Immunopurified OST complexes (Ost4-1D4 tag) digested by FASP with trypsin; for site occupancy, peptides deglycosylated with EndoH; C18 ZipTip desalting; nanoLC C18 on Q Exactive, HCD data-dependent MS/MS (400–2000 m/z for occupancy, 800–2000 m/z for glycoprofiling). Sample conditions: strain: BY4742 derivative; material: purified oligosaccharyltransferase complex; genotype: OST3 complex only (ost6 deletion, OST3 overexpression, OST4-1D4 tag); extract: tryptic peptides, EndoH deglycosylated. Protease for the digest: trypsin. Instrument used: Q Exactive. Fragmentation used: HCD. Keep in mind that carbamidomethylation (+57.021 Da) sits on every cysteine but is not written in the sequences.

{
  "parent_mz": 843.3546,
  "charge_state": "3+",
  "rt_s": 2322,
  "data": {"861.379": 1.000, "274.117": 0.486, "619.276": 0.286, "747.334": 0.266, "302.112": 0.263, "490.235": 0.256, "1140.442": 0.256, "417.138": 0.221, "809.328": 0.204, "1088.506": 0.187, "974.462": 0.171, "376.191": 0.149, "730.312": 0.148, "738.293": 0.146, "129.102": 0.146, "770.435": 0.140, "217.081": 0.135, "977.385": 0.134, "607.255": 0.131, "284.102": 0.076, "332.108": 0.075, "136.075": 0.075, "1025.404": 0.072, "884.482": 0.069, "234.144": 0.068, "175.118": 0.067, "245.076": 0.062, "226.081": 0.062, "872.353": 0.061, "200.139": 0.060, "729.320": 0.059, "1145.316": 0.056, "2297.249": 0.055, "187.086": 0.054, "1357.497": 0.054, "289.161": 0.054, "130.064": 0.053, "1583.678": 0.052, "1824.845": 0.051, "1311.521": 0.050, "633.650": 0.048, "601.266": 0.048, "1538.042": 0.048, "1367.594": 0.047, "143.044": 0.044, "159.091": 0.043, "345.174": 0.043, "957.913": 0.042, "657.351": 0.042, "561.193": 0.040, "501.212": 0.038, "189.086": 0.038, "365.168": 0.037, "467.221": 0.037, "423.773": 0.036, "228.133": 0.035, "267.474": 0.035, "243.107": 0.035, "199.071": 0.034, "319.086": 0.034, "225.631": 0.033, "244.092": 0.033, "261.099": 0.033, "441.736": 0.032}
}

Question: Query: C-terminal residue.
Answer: Arginine, R.

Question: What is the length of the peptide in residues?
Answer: Peptide length = 21 residues.

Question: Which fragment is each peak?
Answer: y1 +R at 175.12; y2 +N at 289.16; y3 +S at 376.19; y4 +N at 490.24; y5 +E at 619.28; y6 +Q at 747.33; y7 +N at 861.38; y8 +I at 974.46; y9 +N at 1088.51; b2 +DW at 302.11; b3 +D at 417.14; b8 at 977.39; b9 +Y at 1140.44; y5-H2O at 601.27; y6-H2O at 729.32; y6-NH3 at 730.31; y6-H2O 2+ at 365.17; b2-H2O at 284.10; a2 at 274.12; int(ES-CO) at 189.09; int(ES-H2O) at 199.07; int(NI-CO) at 200.14; int(ES) at 217.08; int(NE-H2O) at 226.08; int(NI) at 228.13; int(NQ) at 243.11; int(NE) at 244.09; int(DE) at 245.08; int(DES) at 332.11; int(ESK) at 345.17; Y immonium at 136.08; W immonium at 159.09

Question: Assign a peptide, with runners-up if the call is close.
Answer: DWDESKSEYGNENINQENSNR
Assignment confidence: confident
Close rivals: none close

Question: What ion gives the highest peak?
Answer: m/z 861.379: y7, the last 7 residues (NQENSNR), charge 1+.

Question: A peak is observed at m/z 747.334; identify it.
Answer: At m/z 747.334 the ion is y6, which denotes the last 6 residues (QENSNR), charge 1+.

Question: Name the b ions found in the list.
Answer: b2, b3, b8 and b9.

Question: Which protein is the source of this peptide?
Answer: Protein MAM3 (MAM3, Q12296), residues 631 to 651.